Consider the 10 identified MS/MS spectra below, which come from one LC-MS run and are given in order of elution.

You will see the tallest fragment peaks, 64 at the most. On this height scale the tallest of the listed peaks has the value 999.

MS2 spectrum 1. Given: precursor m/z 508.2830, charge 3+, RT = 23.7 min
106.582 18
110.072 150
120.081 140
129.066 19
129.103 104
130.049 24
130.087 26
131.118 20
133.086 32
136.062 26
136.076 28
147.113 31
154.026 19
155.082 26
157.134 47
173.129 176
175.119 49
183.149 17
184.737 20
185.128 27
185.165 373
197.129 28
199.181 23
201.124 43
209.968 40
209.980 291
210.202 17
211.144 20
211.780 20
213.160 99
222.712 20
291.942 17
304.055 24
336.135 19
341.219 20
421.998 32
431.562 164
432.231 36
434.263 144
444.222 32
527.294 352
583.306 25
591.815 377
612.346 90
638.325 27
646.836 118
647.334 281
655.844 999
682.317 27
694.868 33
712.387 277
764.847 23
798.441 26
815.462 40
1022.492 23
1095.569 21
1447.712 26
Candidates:
1) VLQEGEVRPVGSPR: 99%
Fragment matches: 175.119 [y(1)], 185.165 [a(2)], 197.129 [internal-PV], 213.160 [b(2)], 341.219 [b(3)], 434.263 [y(8) 2+], 527.294 [y(10) 2+], 583.306 [y(11)-NH3 2+], 591.815 [y(11) 2+], 612.346 [y(6)], 646.836 [y(12)-H2O 2+], 647.334 [y(12)-NH3 2+], 655.844 [y(12) 2+], 712.387 [y(13) 2+]

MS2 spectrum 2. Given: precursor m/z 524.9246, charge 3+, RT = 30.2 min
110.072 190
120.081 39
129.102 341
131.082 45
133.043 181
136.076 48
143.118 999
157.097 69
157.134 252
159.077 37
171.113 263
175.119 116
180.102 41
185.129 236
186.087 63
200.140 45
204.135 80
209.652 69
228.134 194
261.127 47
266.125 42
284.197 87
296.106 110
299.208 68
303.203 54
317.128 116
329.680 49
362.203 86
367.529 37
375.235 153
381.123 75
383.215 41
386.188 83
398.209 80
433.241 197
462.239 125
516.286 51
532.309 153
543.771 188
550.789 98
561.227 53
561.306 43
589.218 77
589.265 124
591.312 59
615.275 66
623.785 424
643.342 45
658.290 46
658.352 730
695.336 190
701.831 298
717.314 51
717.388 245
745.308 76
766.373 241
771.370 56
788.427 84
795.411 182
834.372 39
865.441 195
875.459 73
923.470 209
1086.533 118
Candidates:
1) GIGVC[Carbamidomethyl]YGAHPADSLR: 99%
Fragment matches: 110.072 [imm H], 129.102 [internal-GV-CO], 133.043 [imm C(cam)], 136.076 [imm Y], 143.118 [a(2)], 157.097 [internal-GV], 171.113 [b(2)], 175.119 [y(1)], 200.140 [a(3)], 228.134 [b(3)], 266.125 [internal-GAH], 317.128 [internal-GVC[Carbamidomethyl]], 329.680 [y(6) 2+], 375.235 [y(3)], 381.123 [internal-C[Carbamidomethyl]YG], 398.209 [y(7) 2+], 462.239 [y(9) 2+], 543.771 [y(10) 2+], 615.275 [y(11)-NH3 2+], 623.785 [y(11) 2+], 658.352 [y(6)], 701.831 [y(13) 2+], 795.411 [y(7)], 923.470 [y(9)], 1086.533 [y(10)]

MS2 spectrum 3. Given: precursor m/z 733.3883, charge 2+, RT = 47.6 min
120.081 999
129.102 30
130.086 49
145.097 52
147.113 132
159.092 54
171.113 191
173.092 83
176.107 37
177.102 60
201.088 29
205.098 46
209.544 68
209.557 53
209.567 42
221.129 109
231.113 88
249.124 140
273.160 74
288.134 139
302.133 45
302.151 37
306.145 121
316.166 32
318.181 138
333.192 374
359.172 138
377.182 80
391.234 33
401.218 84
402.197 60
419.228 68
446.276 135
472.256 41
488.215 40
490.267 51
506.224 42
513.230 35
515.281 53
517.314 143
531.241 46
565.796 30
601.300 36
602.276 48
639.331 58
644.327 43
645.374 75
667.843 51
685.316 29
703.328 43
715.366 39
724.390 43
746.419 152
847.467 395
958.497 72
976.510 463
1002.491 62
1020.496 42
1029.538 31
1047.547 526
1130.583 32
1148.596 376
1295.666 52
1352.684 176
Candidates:
1) IGFTAETTQAIWK: 99%
Fragment matches: 120.081 [imm F], 129.102 [y(1)-H2O], 130.086 [y(1)-NH3], 145.097 [internal-TA-CO], 147.113 [y(1)], 159.092 [imm W], 171.113 [b(2)], 173.092 [internal-TA], 177.102 [internal-GF-CO], 201.088 [internal-AE], 205.098 [internal-GF], 221.129 [internal-FT-CO], 231.113 [internal-FT-H2O], 249.124 [internal-FT], 288.134 [internal-GFT-H2O], 302.133 [internal-TAE], 306.145 [internal-GFT], 316.166 [y(2)-NH3], 318.181 [b(3)], 333.192 [y(2)], 377.182 [internal-GFTA], 391.234 [a(4)], 401.218 [b(4)-H2O], 402.197 [internal-TTQA], 419.228 [b(4)], 446.276 [y(3)], 472.256 [b(5)-H2O], 490.267 [b(5)], 517.314 [y(4)], 565.796 [y(10)-H2O 2+], 601.300 [b(6)-H2O], 639.331 [y(11)-H2O 2+], 645.374 [y(5)], 667.843 [y(12)-H2O 2+], 724.390 [precursor-H2O 2+], 746.419 [y(6)], 847.467 [y(7)], 958.497 [y(8)-H2O], 976.510 [y(8)], 1002.491 [b(10)-H2O], 1020.496 [b(10)], 1029.538 [y(9)-H2O], 1047.547 [y(9)], 1130.583 [y(10)-H2O], 1148.596 [y(10)], 1295.666 [y(11)], 1352.684 [y(12)]

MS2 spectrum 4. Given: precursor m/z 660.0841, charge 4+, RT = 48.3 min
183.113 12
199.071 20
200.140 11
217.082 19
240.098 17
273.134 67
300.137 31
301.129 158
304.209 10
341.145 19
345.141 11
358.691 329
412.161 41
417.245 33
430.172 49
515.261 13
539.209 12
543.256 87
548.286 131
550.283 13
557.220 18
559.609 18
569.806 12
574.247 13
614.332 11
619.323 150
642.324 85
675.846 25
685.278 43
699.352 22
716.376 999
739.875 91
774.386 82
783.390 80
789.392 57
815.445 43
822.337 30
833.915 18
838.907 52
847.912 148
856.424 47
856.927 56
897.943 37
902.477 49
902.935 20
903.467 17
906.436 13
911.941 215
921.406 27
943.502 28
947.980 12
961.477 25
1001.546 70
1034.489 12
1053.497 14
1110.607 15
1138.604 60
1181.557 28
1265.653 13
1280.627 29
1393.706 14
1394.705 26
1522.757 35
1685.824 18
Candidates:
1) HYEIVFIVHPDQSEQVPAMIER: 99%
Fragment matches: 199.071 [internal-SE-H2O], 217.082 [internal-SE], 273.134 [a(2)], 300.137 [internal-PAM], 301.129 [b(2)], 341.145 [internal-PDQ], 345.141 [internal-QSE], 358.691 [y(6) 2+], 412.161 [b(3)-H2O], 417.245 [y(3)], 430.172 [b(3)], 515.261 [a(4)], 543.256 [b(4)], 548.286 [y(4)], 557.220 [internal-PDQSE], 569.806 [b(9) 2+], 614.332 [a(5)], 619.323 [y(5)], 642.324 [b(5)], 675.846 [b(11) 2+], 685.278 [internal-PDQSEQ], 699.352 [y(6)-NH3], 716.376 [y(6)], 739.875 [b(12) 2+], 774.386 [b(13)-H2O 2+], 783.390 [b(13) 2+], 789.392 [b(6)], 815.445 [y(7)], 838.907 [b(14)-H2O 2+], 847.912 [b(14) 2+], 902.477 [b(7)], 902.935 [b(15)-H2O 2+], 911.941 [b(15) 2+], 943.502 [y(8)], 961.477 [b(16) 2+], 1001.546 [b(8)], 1110.607 [a(9)], 1138.604 [b(9)]

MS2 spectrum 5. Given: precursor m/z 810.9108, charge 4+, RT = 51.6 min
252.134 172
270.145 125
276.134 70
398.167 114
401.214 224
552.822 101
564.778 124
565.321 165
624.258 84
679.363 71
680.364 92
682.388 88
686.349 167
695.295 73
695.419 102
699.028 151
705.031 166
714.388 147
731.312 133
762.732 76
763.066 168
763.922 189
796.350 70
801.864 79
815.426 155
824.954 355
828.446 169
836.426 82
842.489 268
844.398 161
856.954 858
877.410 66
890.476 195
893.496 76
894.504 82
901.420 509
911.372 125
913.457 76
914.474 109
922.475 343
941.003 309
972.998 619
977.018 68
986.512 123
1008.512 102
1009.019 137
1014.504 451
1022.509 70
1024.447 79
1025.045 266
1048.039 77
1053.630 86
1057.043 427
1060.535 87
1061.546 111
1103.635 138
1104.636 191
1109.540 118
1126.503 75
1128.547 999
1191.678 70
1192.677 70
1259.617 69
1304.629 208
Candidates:
1) AIRDC[Carbamidomethyl]DLGLNPATMGEVIRVPM[Oxidation]PALTEER: 90%
Fragment matches: 252.134 [internal-PAT-H2O], 270.145 [internal-PAT], 564.778 [b(10) 2+], 682.388 [y(12)-CH4SO 2+], 705.031 [y(19) 3+], 714.388 [y(12) 2+], 731.312 [b(6)], 763.922 [y(13) 2+], 815.426 [y(7)], 824.954 [y(15)-CH4SO 2+], 828.446 [y(14) 2+], 844.398 [b(7)], 856.954 [y(15) 2+], 890.476 [y(16)-CH4SO 2+], 901.420 [b(8)], 922.475 [y(16) 2+], 941.003 [y(17)-CH4SO 2+], 972.998 [y(17) 2+], 986.512 [a(9)], 1008.512 [y(18) 2+], 1009.019 [y(18) 2+ isotope], 1014.504 [b(9)], 1025.045 [y(19)-CH4SO 2+], 1048.039 [y(19)-H2O 2+], 1057.043 [y(19) 2+], 1128.547 [b(10)]
Probable second peptide in the scan: AAPDGYTLGFAATSPLTLNPHVGR/3 at m/z 809.42, with 565.321 [y(5)], 679.363 [y(6)], 893.496 [y(8)], 1103.635 [y(10)]

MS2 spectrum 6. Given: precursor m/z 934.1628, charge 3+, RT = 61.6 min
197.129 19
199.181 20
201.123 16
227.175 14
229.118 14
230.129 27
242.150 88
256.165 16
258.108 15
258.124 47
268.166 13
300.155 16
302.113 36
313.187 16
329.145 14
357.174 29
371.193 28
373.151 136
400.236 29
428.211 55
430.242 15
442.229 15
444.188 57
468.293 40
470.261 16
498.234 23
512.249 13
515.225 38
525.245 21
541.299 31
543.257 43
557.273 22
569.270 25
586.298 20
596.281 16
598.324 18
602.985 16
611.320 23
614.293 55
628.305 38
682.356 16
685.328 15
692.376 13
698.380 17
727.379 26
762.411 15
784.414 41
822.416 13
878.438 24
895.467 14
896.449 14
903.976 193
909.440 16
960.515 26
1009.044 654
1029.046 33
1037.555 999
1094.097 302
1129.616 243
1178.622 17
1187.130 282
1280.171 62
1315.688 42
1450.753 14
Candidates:
1) AVAWDALGPLPWQAAGLAVEC[Carbamidomethyl]RPPVR: 90%
Fragment matches: 197.129 [internal-PV], 201.123 [internal-VE-CO], 229.118 [internal-VE], 230.129 [internal-AW-CO], 242.150 [b(3)], 258.124 [internal-AW], 268.166 [internal-LGP], 300.155 [internal-DAL], 302.113 [internal-WD], 313.187 [internal-AAGL], 357.174 [internal-DALG], 373.151 [internal-AWD], 444.188 [internal-AWDA], 468.293 [y(4)], 525.245 [b(5)-H2O], 543.257 [b(5)], 586.298 [a(6)], 596.281 [b(6)-H2O], 614.293 [b(6)], 698.380 [y(13) 2+], 727.379 [b(7)], 762.411 [y(14) 2+], 896.449 [y(7)-NH3], 903.976 [y(16) 2+], 960.515 [y(17) 2+], 1009.044 [y(18) 2+], 1029.046 [y(19)-NH3 2+], 1037.555 [y(19) 2+], 1094.097 [y(20) 2+], 1129.616 [y(21) 2+], 1178.622 [y(22)-NH3 2+], 1187.130 [y(22) 2+], 1280.171 [y(23) 2+], 1315.688 [y(24) 2+]

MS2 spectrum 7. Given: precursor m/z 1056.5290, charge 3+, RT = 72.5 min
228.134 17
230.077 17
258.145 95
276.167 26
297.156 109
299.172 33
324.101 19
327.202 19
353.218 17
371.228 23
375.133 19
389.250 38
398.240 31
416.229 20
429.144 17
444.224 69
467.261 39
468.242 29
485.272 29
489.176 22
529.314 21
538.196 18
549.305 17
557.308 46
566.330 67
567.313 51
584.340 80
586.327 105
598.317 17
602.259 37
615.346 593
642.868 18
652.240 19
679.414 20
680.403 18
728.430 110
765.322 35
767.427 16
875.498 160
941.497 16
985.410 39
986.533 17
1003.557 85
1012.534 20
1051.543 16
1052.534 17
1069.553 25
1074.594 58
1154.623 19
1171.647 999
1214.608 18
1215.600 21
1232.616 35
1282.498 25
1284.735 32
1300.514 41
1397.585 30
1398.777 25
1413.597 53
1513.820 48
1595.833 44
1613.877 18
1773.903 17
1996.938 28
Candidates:
1) SVALNVLEDAGYYC[Carbamidomethyl]VDNLPAQFIPELTR: 99%
Fragment matches: 228.134 [internal-LN], 230.077 [internal-DN], 258.145 [b(3)], 276.167 [y(2)], 297.156 [internal-PAQ], 299.172 [y(5)-H2O 2+], 324.101 [internal-YC[Carbamidomethyl]], 327.202 [internal-LNV], 353.218 [b(4)-H2O], 371.228 [b(4)], 375.133 [internal-C[Carbamidomethyl]VD], 389.250 [y(3)], 398.240 [internal-VALN], 444.224 [internal-PAQF], 467.261 [b(5)-H2O], 468.242 [b(5)-NH3], 485.272 [b(5)], 489.176 [internal-C[Carbamidomethyl]VDN], 538.196 [internal-YC[Carbamidomethyl]VD], 557.308 [internal-PAQFI], 566.330 [b(6)-H2O], 567.313 [b(6)-NH3], 584.340 [b(6)], 586.327 [y(10) 2+], 598.317 [y(5)-NH3], 615.346 [y(5)], 642.868 [y(11) 2+], 679.414 [b(7)-H2O], 680.403 [b(7)-NH3], 728.430 [y(6)], 875.498 [y(7)], 941.497 [b(9)], 986.533 [y(8)-NH3], 1003.557 [y(8)], 1012.534 [b(10)], 1051.543 [b(11)-H2O], 1052.534 [b(11)-NH3], 1069.553 [b(11)], 1074.594 [y(9)], 1154.623 [y(10)-NH3], 1171.647 [y(10)], 1214.608 [b(12)-H2O], 1215.600 [b(12)-H2O isotope], 1232.616 [b(12)], 1284.735 [y(11)], 1398.777 [y(12)], 1595.833 [y(14)-NH3], 1996.938 [b(18)]

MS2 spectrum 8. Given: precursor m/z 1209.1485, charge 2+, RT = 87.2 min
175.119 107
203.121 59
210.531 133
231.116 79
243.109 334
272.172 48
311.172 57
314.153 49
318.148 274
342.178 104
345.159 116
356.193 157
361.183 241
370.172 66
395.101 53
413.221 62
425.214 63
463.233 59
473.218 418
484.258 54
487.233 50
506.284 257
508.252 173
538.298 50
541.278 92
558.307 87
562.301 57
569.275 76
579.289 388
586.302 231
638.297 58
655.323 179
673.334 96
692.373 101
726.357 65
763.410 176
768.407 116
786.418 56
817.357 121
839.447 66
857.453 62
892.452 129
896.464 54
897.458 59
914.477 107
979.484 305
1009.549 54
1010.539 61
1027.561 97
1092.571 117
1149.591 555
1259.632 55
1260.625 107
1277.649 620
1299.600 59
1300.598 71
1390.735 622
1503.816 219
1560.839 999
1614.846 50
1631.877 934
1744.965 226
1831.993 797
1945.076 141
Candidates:
1) MVNQISIAGLIQGLSEAIAFGER: 99%
Fragment matches: 175.119 [y(1)], 203.121 [a(2)], 231.116 [b(2)], 243.109 [internal-NQ], 342.178 [internal-VNQ], 345.159 [b(3)], 356.193 [internal-NQI], 361.183 [y(3)], 473.218 [b(4)], 508.252 [y(4)], 558.307 [a(5)], 569.275 [b(5)-NH3], 579.289 [y(5)], 586.302 [b(5)], 655.323 [b(6)-H2O], 673.334 [b(6)], 692.373 [y(6)], 763.410 [y(7)], 768.407 [b(7)-H2O], 786.418 [b(7)], 839.447 [b(8)-H2O], 857.453 [b(8)], 892.452 [y(8)], 896.464 [b(9)-H2O], 897.458 [b(9)-NH3], 914.477 [b(9)], 979.484 [y(9)], 1009.549 [b(10)-H2O], 1010.539 [b(10)-NH3], 1027.561 [b(10)], 1092.571 [y(10)], 1149.591 [y(11)], 1259.632 [y(12)-H2O], 1260.625 [y(12)-NH3], 1277.649 [y(12)], 1390.735 [y(13)], 1503.816 [y(14)], 1560.839 [y(15)], 1614.846 [y(16)-NH3], 1631.877 [y(16)], 1744.965 [y(17)], 1831.993 [y(18)], 1945.076 [y(19)]

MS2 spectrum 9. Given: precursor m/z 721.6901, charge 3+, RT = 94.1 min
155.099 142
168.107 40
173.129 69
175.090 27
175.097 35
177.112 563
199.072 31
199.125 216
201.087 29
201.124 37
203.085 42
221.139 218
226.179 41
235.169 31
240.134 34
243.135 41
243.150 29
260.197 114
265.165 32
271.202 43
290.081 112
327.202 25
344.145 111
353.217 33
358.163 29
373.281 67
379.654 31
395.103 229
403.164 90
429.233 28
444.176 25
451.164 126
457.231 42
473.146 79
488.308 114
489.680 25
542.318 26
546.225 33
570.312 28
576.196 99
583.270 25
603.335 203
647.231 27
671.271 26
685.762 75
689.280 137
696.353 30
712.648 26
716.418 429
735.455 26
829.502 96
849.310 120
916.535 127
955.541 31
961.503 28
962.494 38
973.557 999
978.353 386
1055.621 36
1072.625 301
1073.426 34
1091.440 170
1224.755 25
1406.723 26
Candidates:
1) MAEDELC[Carbamidomethyl]ELVGSLLDDILK: 99%
Fragment matches: 173.129 [internal-SL-CO], 175.090 [a(2)], 201.087 [internal-AE], 201.124 [internal-SL], 203.085 [b(2)], 243.135 [internal-EL], 260.197 [y(2)], 290.081 [internal-C[Carbamidomethyl]E], 344.145 [internal-LDD], 358.163 [internal-DEL], 373.281 [y(3)], 403.164 [internal-ELC[Carbamidomethyl]], 429.233 [internal-SLLD], 457.231 [internal-LLDD], 488.308 [y(4)], 576.196 [b(5)], 603.335 [y(5)], 671.271 [b(6)-H2O], 689.280 [b(6)], 716.418 [y(6)], 829.502 [y(7)], 849.310 [b(7)], 916.535 [y(8)], 955.541 [y(9)-H2O], 973.557 [y(9)], 978.353 [b(8)], 1072.625 [y(10)], 1073.426 [b(9)-H2O], 1091.440 [b(9)]

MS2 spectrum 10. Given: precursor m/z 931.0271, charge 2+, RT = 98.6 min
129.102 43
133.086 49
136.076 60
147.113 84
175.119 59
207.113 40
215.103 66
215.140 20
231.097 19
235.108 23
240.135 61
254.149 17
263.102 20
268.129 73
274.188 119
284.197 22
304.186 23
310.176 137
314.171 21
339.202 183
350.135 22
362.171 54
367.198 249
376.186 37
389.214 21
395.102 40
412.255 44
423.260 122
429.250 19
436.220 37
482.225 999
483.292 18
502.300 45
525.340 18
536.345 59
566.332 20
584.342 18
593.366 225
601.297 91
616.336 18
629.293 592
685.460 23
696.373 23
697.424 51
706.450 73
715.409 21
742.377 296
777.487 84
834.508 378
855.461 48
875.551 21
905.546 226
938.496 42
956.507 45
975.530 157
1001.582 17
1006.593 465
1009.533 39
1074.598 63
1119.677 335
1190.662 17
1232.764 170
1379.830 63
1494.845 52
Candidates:
1) [Gln->pyro-Glu]-QGVVDFLLTAGAIGLLYK: 99%
Fragment matches: 129.102 [y(1)-H2O], 136.076 [imm Y], 147.113 [y(1)], 215.103 [internal-VD], 215.140 [internal-LT], 235.108 [internal-DF-CO], 240.135 [a(3)], 263.102 [internal-DF], 268.129 [b(3)], 284.197 [internal-IGL], 310.176 [y(2)], 314.171 [internal-VVD], 339.202 [a(4)], 362.171 [internal-VDF], 367.198 [b(4)], 376.186 [internal-DFL], 423.260 [y(3)], 482.225 [b(5)], 536.345 [y(4)], 593.366 [y(5)], 601.297 [a(6)], 629.293 [b(6)], 706.450 [y(6)], 742.377 [b(7)], 777.487 [y(7)], 834.508 [y(8)], 855.461 [b(8)], 905.546 [y(9)], 938.496 [b(9)-H2O], 956.507 [b(9)], 1006.593 [y(10)], 1009.533 [b(10)-H2O], 1119.677 [y(11)], 1232.764 [y(12)], 1379.830 [y(13)], 1494.845 [y(14)]

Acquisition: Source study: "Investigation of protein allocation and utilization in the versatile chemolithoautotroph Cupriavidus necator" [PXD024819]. The biological material was derived from Cupriavidus necator H16. Sample details: strain: H16 (DSM 428); genome: GCA_000009285.2; material: whole cells; setting: chemostat steady state; medium: minimal medium, ammonium limitation (fructose carbon source); dilution rate: 0.25 per hour. The protein sample was treated with trypsin for digestion. The peptide ions were fragmented by HCD; the mass spectrometer was Q Exactive HF.